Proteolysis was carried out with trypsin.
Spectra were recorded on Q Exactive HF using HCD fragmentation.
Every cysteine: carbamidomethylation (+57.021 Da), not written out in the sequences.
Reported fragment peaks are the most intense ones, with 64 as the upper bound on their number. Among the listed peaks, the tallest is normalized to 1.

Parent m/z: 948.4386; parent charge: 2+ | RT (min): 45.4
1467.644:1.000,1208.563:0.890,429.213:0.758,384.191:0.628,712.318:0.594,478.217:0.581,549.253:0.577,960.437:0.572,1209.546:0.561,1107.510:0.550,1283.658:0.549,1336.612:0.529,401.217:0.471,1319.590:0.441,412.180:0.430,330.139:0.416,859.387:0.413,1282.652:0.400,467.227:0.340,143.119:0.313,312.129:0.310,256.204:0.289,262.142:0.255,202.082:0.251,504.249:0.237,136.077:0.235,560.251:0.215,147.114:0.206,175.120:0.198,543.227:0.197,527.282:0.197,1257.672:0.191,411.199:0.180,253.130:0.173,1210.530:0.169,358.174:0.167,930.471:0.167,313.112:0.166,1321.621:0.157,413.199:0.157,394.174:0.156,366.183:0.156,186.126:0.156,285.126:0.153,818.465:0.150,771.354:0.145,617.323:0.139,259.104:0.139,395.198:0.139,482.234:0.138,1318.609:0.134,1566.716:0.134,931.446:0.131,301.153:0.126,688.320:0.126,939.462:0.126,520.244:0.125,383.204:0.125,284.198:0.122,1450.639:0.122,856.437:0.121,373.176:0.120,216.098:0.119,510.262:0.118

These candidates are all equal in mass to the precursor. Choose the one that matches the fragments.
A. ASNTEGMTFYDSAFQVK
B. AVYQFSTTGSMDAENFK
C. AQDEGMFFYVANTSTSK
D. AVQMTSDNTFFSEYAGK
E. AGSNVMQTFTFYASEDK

Final answer: E, AGSNVMQTFTFYASEDK.

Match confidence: 99%
Fragment assignments:
136.077  immonium Y
147.114  y1
202.082  SN internal
216.098  b3
259.104  GSN internal
262.142  y2
301.153  SNV internal
312.129  b4-H2O
313.112  b4-NH3
330.139  b4
358.174  GSNV internal
373.176  y3-H2O
401.217  a5
411.199  b5-H2O
412.180  b5-NH3
429.213  b5
478.217  y4
543.227  b6-NH3
549.253  y5
560.251  b6
688.320  b7
712.318  y6
771.354  b8-H2O
859.387  y7
960.437  y8
1107.510  y9
1208.563  y10
1318.609  y11-H2O
1319.590  y11-NH3
1336.612  y11
1450.639  y12-NH3
1467.644  y12
1566.716  y13